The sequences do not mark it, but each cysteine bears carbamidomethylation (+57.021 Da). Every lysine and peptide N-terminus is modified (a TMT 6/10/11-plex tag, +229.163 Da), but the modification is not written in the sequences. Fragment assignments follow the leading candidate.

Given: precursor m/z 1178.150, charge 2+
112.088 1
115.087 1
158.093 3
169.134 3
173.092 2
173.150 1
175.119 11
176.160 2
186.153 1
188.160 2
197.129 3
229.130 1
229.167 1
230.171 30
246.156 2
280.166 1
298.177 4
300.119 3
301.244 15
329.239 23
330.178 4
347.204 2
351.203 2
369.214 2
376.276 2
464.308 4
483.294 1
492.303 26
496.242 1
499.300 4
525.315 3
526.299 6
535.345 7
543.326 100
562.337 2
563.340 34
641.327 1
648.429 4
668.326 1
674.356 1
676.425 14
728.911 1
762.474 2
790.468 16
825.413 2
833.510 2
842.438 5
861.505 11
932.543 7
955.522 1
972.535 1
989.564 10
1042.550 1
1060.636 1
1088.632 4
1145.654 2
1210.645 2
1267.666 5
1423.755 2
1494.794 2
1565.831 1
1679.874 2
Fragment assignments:
  175.119 y1 +R
  246.156 y2 +A
  347.204 y3 +T
  543.326 y5 +PV
  842.438 y8 +PSD
  955.522 y9 +L
  1042.550 y10 +S
  1210.645 y12 +PA
  1267.666 y13 +G
  1423.755 y15 +GV
  1494.794 y16 +A
  1565.831 y17 +A
  1679.874 y18 +N
  329.239 b1 +V
  492.303 b2 +Y
  563.340 b3 +A
  676.425 b4 +I
  790.468 b5 +N
  861.505 b6 +A
  932.543 b7 +A
  989.564 b8 +G
  1088.632 b9 +V
  1145.654 b10 +G
  158.093 y1-NH3
  229.130 y2-NH3
  330.178 y3-NH3
  525.315 y5-H2O
  526.299 y5-NH3
  641.327 y6-NH3
  825.413 y8-NH3
  972.535 b8-NH3
  301.244 a1
  464.308 a2
  535.345 a3
  648.429 a4
  762.474 a5
  833.510 a6
  1060.636 a9
  169.134 int PV-CO
  173.092 int TA
  197.129 int PV
  280.166 int SLP-H2O
  298.177 int SLP
  300.119 int PSD
  369.214 int PASL
  496.242 int PSDPV
  112.088 immonium R-NH3
  230.171 whole tag
Putative peptide: VYAINAAGVGPASLPSDPVTAR, probability 99%
Mods: only the fixed ones
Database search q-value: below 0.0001
Organism: Mus musculus
Neutral mass: 2354.285 Da
Residues the ladder does not order: P11-A12, P15-D17, P18-V19

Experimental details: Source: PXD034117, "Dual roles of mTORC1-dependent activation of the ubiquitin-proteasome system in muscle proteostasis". The sample derives from Mus musculus. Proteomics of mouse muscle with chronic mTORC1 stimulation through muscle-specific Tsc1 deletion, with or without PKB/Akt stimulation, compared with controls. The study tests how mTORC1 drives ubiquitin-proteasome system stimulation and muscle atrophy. Conditions of this sample: material: skeletal muscle. The digesting enzyme was trypsin. These spectra were measured on Q Exactive HF.